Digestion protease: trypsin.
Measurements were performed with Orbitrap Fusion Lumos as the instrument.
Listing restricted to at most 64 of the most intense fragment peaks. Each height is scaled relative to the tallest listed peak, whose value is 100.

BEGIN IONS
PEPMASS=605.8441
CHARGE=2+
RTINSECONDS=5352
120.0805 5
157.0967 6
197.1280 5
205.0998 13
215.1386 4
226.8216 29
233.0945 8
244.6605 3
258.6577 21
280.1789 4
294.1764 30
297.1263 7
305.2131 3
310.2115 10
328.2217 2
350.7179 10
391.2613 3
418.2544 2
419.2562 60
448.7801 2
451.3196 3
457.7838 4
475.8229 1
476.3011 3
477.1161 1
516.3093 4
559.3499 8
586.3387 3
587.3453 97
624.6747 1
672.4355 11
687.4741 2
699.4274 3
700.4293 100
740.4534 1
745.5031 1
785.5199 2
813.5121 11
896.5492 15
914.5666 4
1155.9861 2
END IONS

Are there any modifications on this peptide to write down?
Yes. To report: a TMTpro tag on the N-terminus.

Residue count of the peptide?
A total of 8 residues.

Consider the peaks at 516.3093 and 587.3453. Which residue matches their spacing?
Gap 71.0360: alanine (A), residue mass 71.0371.

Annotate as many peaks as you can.
297.1263	y2
419.2562	b1
516.3093	b2
587.3453	b3
700.4293	b4
813.5121	b5
914.5666	b6
896.5492	b6-H2O
391.2613	a1
559.3499	a3
672.4355	a4
785.5199	a5
197.1280	int. IT-H2O
205.0998	int. TM-CO
215.1386	int. IT
233.0945	int. TM
310.2115	int. LIT-H2O
328.2217	int. LIT
120.0805	imm F
305.2131	intact tag

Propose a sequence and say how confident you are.
[TMTpro]-NPALITMF
Assignment confidence: 0.99
Close rivals: none

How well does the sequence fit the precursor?
Calc. m/z 605.8449, error -1.3 ppm.

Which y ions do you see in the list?
y2.

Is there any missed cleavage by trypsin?
It has none.

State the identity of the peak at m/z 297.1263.
m/z 297.1263 is labelled y2, which refers to the last 2 residues (MF), charge 1+.